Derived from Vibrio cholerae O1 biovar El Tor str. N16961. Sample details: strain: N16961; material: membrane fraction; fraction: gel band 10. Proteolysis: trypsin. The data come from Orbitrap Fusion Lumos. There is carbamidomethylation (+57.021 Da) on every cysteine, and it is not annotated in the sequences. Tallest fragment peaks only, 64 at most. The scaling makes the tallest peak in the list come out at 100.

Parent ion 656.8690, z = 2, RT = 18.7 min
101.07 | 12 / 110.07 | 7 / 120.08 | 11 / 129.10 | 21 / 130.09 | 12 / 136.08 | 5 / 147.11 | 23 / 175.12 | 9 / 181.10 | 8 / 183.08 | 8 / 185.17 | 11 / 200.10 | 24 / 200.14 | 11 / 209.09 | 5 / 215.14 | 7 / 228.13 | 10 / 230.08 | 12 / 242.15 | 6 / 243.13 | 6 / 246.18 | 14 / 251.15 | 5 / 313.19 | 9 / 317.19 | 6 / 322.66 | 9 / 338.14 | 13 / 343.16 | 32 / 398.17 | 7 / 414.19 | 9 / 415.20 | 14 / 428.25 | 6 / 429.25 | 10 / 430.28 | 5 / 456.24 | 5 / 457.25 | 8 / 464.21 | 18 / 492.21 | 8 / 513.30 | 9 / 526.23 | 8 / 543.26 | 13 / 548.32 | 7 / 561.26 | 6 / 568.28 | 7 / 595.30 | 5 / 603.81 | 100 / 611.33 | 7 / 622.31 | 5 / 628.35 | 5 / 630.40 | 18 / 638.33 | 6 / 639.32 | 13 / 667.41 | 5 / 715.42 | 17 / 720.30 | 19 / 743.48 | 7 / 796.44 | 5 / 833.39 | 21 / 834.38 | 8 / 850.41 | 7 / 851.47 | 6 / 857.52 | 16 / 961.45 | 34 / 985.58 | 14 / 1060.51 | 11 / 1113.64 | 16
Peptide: AQQQNLSLLAAR
Certainty: 0.99
PTMs: none
Molecular formula: C55H97N19O18
Explained intensity: 18%
Explained peaks:
* 200.10 = b2
* 630.40 = y6
* 857.52 = y8
* 1113.64 = y10
* 985.58 = y9
* 101.07 = imm. Q
* 175.12 = y1
* 183.08 = b2-NH3
* 548.32 = y10-H2O++
* 743.48 = y7
* 317.19 = y3
* 430.28 = y4